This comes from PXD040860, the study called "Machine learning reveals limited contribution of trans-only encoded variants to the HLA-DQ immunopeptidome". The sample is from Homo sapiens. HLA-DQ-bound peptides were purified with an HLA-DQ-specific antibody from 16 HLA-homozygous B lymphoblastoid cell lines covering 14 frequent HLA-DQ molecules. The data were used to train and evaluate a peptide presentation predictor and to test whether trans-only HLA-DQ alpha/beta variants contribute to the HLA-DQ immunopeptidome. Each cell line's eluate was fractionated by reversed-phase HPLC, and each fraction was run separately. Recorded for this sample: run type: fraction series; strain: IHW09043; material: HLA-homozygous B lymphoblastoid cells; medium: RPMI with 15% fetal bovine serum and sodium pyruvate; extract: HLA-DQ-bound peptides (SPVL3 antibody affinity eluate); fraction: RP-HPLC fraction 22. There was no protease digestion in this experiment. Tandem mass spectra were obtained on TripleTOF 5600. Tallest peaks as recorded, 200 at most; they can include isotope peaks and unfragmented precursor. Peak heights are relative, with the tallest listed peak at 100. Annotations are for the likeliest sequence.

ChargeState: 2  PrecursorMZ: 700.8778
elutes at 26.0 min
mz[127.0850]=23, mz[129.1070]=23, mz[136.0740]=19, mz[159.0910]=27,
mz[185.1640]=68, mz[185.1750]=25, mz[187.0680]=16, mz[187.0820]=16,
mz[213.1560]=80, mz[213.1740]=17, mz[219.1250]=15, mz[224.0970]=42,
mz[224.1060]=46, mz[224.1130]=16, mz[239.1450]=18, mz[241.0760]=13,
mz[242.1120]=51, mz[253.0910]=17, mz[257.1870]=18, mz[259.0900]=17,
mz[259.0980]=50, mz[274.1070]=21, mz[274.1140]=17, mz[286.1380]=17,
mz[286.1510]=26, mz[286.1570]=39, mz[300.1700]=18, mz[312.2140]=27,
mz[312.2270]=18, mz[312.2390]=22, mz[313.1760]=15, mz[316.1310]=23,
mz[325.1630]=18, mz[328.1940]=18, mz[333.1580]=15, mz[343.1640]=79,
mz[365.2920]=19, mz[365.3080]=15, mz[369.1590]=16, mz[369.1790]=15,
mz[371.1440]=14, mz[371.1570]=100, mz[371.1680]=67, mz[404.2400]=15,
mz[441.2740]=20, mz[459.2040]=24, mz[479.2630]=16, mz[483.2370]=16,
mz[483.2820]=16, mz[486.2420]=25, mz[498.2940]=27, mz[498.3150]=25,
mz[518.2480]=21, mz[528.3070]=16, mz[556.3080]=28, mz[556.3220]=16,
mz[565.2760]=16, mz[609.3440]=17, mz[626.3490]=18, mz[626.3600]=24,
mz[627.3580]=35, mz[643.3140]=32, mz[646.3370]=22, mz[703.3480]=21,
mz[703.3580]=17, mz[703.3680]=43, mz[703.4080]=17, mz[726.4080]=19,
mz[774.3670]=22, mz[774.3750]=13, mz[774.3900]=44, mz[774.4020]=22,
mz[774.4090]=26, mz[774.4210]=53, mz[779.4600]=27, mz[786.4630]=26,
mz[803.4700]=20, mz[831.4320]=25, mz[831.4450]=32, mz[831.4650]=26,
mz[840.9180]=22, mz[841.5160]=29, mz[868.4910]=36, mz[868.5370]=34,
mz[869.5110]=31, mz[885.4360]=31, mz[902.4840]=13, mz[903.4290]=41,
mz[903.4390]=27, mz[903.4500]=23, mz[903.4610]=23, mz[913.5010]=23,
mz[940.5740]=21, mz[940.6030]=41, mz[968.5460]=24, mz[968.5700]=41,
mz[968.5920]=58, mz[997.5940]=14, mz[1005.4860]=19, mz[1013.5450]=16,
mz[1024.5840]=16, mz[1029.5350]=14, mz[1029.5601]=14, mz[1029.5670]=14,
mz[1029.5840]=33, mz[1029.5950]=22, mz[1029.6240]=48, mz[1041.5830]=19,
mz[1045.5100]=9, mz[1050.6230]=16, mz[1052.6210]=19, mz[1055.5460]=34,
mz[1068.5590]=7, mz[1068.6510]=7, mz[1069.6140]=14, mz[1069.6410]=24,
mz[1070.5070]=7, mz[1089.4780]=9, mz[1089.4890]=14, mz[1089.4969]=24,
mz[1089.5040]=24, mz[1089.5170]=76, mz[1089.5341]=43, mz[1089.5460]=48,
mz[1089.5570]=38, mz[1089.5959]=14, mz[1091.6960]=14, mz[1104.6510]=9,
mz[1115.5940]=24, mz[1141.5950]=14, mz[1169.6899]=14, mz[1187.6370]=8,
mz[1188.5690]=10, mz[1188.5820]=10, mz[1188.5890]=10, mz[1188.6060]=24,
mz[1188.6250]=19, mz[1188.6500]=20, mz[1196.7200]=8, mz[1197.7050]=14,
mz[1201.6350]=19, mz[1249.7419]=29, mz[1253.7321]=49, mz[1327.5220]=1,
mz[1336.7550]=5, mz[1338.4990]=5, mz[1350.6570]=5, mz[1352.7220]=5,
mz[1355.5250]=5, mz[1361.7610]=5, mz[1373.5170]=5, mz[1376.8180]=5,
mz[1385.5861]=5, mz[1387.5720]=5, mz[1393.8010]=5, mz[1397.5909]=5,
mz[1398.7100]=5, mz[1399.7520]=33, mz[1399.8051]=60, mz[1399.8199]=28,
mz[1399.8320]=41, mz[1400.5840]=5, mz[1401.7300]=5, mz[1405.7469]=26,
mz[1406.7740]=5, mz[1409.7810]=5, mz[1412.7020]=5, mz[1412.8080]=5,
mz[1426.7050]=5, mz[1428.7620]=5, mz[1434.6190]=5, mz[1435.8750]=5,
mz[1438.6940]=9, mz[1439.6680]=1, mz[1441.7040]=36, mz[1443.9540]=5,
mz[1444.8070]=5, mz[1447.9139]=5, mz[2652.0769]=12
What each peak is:
- y5, 518.2480
- y6 +K, 646.3370
- y7 +G, 703.3680
- y8 +A, 774.4020
- y9 +E, 903.4390
- y10 +W, 1089.5170
- y11 +V, 1188.6060
- b2 +LV, 213.1560
- b3 +V, 312.2270
- b4 +W, 498.3150
- b5 +E, 627.3580
- y2-18, 259.0900
- y9-18, 885.4360
- b5-18, 609.3440
- a2, 185.1640
- W immonium, 159.0910
Leading candidate: LVVWEAGKAGLEE - 99%
Modified residues: none | Elemental formula: C64H101N15O20 | Theoretical neutral mass: 1399.7347 Da | Bonds covered: 7 of 12 | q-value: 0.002 | Protein's organism: Homo sapiens | Neutral mass: 1399.741 Da | Order not fixed by the main ion series: L1-V2, A9-E13